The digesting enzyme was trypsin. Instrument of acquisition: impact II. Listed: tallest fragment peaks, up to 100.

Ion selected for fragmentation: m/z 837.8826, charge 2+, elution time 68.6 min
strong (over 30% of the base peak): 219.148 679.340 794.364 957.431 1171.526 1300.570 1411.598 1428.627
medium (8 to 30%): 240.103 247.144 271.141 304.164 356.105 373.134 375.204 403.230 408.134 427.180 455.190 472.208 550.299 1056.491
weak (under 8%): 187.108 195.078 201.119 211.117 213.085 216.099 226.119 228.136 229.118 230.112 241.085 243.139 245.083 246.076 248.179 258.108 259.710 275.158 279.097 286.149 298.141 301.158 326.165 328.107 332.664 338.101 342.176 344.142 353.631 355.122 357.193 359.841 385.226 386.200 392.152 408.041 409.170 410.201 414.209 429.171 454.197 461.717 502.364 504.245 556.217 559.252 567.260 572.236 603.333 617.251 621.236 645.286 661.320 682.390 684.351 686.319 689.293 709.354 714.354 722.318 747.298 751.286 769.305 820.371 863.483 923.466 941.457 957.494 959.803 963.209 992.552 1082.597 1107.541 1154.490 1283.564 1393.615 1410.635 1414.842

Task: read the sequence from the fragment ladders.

The precursor, m/z 837.8826 with charge state 2+, has neutral mass 1673.751 Da.

y ladder, starting at 19.018 for water plus a proton, read from the C-terminus:
y2 304.164: +285.146 = a gap that may be E + R, or V + W (this step gives no order)
y3 403.230: +99.066 = V
y4 550.299: +147.069 = F
y5 679.340: +129.041 = E
y6 794.364: +115.024 = D
y7 957.431: +163.067 = Y
y8 1056.491: +99.060 = V
y9 1171.526: +115.035 = D
y10 1300.570: +129.044 = E
y11 1428.627: +128.057 = Q
How far from the last y ion to MH+? 246.13 = a gap that may be F + V (this step gives no order)

b ladder (N-terminus first), start = proton (1.007):
b2 247.144: +246.137 = a gap that may be F + V (this step gives no order)
b3 375.204: +128.060 = Q
b4 504.245: +129.041 = E

Sequence with mass gaps: <gap 246.137>QEDVYDEFV<gap 285.146>.

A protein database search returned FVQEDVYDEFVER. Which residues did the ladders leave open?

FV accounts for the 246.137 gap (calc. 246.137).
ER accounts for the 285.146 gap (calc. 285.144).
The whole peptide comes to 1673.757 Da, against 1673.751 measured.

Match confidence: 99%
Fragment assignments:
219.148  a2
228.136  int VQ
229.118  int VE
230.112  int QE-CO
247.144  b2
258.108  int QE
279.097  int YD
286.149  y2-H2O
304.164  y2
355.122  int QED-H2O
357.193  b3-H2O
373.134  int QED
375.204  b3
386.200  y3-NH3
403.230  y3
504.245  b4
550.299  y4
679.340  y5
794.364  y6
957.431  y7
1056.491  y8
1154.490  y9-NH3
1171.526  y9
1300.570  y10
1411.598  y11-NH3
1428.627  y11